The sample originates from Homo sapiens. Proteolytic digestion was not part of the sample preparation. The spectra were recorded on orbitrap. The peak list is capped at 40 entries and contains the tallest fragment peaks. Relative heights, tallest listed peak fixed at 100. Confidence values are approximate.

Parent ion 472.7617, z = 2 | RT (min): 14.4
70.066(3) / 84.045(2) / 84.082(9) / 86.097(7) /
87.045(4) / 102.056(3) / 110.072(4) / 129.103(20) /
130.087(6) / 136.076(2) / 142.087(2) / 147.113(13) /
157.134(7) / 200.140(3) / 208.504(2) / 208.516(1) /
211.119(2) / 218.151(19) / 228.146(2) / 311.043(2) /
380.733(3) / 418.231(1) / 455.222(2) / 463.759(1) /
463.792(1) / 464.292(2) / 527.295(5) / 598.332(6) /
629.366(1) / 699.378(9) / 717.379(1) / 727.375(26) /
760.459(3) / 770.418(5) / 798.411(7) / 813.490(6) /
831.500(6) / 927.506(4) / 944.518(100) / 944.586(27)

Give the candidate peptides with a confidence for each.
ARIGEAEAK [confident, 99%]

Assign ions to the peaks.
imm. E-H2O 84.045 | imm. K-NH3 84.082 | imm. L/I 86.097 | imm. E 102.056 | y1-H2O 129.103 | y1-NH3 130.087 | y1 147.113 | y2-H2O 200.140 | b2-NH3 211.119 | y2 218.151 | b2 228.146 | y4 418.231 | p-H2O(2+) 463.759 | b5 527.295 | b6 598.332 | a7 699.378 | y7 717.379 | b7 727.375 | a8 770.418 | b8 798.411 | p 944.518